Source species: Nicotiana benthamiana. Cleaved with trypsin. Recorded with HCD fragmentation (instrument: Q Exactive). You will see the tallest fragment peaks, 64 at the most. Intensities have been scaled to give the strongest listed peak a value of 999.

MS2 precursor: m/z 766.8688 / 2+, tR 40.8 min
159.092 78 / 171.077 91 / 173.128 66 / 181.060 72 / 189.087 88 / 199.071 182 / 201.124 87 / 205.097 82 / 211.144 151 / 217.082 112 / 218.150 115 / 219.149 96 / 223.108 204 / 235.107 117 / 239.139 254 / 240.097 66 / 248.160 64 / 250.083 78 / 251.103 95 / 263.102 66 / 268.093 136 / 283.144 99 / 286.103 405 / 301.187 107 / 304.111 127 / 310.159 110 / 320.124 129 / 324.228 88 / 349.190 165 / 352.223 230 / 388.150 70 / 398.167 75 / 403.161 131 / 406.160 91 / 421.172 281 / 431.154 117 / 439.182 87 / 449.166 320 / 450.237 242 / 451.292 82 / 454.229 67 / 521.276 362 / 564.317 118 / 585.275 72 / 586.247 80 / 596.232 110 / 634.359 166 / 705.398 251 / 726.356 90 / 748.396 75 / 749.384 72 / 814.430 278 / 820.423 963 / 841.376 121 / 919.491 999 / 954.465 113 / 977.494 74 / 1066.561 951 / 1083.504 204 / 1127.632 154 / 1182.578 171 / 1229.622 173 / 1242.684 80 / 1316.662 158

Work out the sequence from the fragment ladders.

The neutral mass of the precursor (m/z 766.8688, 2+) is 1531.723 Da.

The y ladder begins at 19.018 (water plus a proton) and is read from the C-terminus:
y2 218.150: +199.132 = possibly A + K (order not shown)
y3 349.190: +131.040 = M
y4 450.237: +101.047 = T
y5 521.276: +71.039 = A
y6 634.359: +113.083 = L/I
y7 705.398: +71.039 = A
y8 820.423: +115.025 = D
y9 919.491: +99.068 = V
y10 1066.561: +147.070 = F
y11 1229.622: +163.061 = Y
y12 1316.662: +87.040 = S
Intact peptide (MH+) less the final y ion: 216.07 = possibly D + T, or E + S (order not shown)

The b series goes from the N-terminus, and its starting value is a proton (1.007):
b2 217.082: +216.075 = possibly D + T, or E + S (order not shown)
b3 304.111: +87.029 = S
b 1083.504: +779.393 = a gap, left open

Together the steps give [216.075 Da]SYFVDALATM[199.132 Da], with each open stretch written as its mass. L stands for leucine or isoleucine, which have the same mass.

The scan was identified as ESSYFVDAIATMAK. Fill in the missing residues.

216.075 Da is ES, whose residues add up to 216.075.
199.132 Da is AK, whose residues add up to 199.132.
Its calculated mass is 1531.723 Da, and the precursor gives 1531.723.

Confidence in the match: 99%
What each peak is: 218.150 = y2; 349.190 = y3; 450.237 = y4; 521.276 = y5; 634.359 = y6; 705.398 = y7; 820.423 = y8; 919.491 = y9; 1066.561 = y10; 1229.622 = y11; 1316.662 = y12; 217.082 = b2; 304.111 = b3; 1083.504 = b10; 201.124 = y2-17; 199.071 = b2-18; 286.103 = b3-18; 449.166 = b4-18; 596.232 = b5-18; 189.087 = a2; 223.108 = int(SY-28); 251.103 = int(SY)